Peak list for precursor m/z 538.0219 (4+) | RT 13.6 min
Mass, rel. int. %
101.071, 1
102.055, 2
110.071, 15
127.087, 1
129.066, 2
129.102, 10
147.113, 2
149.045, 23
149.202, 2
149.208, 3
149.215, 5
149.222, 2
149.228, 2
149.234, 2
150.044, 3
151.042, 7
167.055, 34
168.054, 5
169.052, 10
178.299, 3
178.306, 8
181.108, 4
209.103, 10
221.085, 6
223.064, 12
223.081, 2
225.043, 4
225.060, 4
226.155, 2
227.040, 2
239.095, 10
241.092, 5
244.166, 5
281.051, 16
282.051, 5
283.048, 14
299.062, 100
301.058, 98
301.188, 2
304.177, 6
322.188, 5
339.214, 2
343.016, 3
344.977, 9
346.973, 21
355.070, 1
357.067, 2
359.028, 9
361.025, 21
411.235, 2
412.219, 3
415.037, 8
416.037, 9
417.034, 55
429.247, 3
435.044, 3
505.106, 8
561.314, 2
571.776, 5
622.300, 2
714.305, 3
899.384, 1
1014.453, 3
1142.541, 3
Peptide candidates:
1. HALKEQGAATPTERDDQGPK (0.90)
Formula: C89H145N29O33
Explained intensity: 13%
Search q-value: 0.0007
From protein: Uncharacterized protein (O3P69_005940, A0AAW0U495)
Protein's organism: Scylla paramamosain
Order not fixed by the main ion series: H1-A2, K4-A9, P11-D16
Fragment matches:
m/z 101.071: immonium Q
m/z 102.055: immonium E
m/z 110.071: immonium H
m/z 129.102: y1-H2O
m/z 147.113: y1
m/z 181.108: a2
m/z 209.103: b2
m/z 226.155: y2-H2O
m/z 244.166: y2
m/z 301.188: y3
m/z 304.177: b3-H2O
m/z 322.188: b3
m/z 411.235: y4-H2O
m/z 412.219: y4-NH3
m/z 429.247: y4
m/z 561.314: b5-H2O
m/z 571.776: y10^2+
m/z 622.300: y11^2+
m/z 1142.541: y10

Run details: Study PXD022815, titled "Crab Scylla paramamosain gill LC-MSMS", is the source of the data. Taxonomy: Scylla paramamosain. The enzyme used for digestion was trypsin. Acquisition: HCD on Orbitrap Fusion Lumos.